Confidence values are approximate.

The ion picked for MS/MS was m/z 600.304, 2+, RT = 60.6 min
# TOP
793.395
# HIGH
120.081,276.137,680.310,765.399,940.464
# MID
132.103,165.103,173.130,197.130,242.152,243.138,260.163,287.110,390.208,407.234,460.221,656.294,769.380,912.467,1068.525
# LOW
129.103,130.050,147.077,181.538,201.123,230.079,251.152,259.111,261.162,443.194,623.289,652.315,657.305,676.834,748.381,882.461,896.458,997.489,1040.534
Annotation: 132.103 is y1, 260.163 is y2, 407.234 is y3, 460.221 is b4, 623.289 is b5, 680.310 is b6, 793.395 is b7, 940.464 is b8, 1068.525 is b9, 242.152 is y2-H2O, 243.138 is y2-NH3, 390.208 is y3-NH3, 443.194 is b4-NH3, 652.315 is a6, 765.399 is a7, 912.467 is a8, 1040.534 is a9, 261.162 is int. IF, 276.137 is int. FQ, 120.081 is immonium F
First choice: RSTDYGIFQI
ID confidence: high, 99%
Modified residues: none
Formula: C54H82N14O17
Theoretical neutral mass: 1198.5982 Da
Share of listed intensity explained: 84%
Species: Homo sapiens
Measured neutral mass: 1198.593 Da

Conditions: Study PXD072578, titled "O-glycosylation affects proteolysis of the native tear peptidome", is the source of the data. Sampled organism(s): Homo sapiens. Sample conditions: material: tear fluid; extract: endogenous peptides (10 kDa filtrate). No enzymatic digestion preceded the measurement of these peptides. Recorded with HCD fragmentation (instrument: Orbitrap Eclipse).